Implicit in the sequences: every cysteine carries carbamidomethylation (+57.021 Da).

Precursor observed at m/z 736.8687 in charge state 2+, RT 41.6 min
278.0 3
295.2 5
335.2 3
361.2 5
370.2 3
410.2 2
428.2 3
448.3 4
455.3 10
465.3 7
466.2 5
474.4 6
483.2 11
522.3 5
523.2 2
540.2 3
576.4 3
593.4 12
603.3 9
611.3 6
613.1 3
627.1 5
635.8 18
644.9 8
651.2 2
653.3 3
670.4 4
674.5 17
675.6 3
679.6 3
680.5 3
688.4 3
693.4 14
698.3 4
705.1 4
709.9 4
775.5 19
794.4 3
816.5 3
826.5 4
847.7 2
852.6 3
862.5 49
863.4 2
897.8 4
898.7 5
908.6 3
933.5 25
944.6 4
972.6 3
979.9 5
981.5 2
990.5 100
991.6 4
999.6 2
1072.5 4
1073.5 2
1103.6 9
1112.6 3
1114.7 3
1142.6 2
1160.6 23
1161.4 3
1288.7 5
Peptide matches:
  SPQGLGASTAEIS(fo)AR (probable)
Modified residues: formylation on S13; Molecular formula: C60H101N19O24; Precursor mass error: -2.6 ppm; Intensity explained: 79%; Precursor neutral mass: 1471.723 Da
Ions assigned:
361.2 → y3
474.4 → y4
603.3 → y5
674.5 → y6
775.5 → y7
862.5 → y8
933.5 → y9
990.5 → y10
1103.6 → y11
1160.6 → y12
1288.7 → y13
644.9 → y13(2+)
693.4 → y14(2+)
370.2 → b4
483.2 → b5
611.3 → b7
698.3 → b8
999.6 → b11
1112.6 → b12
972.6 → y10-H2O
1142.6 → y12-H2O
635.8 → y13-H2O(2+)
295.2 → b3-H2O
465.3 → b5-H2O
522.3 → b6-H2O
593.4 → b7-H2O
680.5 → b8-H2O
981.5 → b11-H2O
455.3 → a5
670.4 → a8
675.6 → y6 iso1
863.4 → y8 iso1
991.6 → y10 iso1

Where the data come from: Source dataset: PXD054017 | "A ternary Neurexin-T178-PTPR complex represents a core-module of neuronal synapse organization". Species listed for the study: Mus musculus and Rattus norvegicus. The peptides result from digestion with trypsin. Acquired with CID fragmentation. The fragment scans are low resolution (about ±0.5 m/z).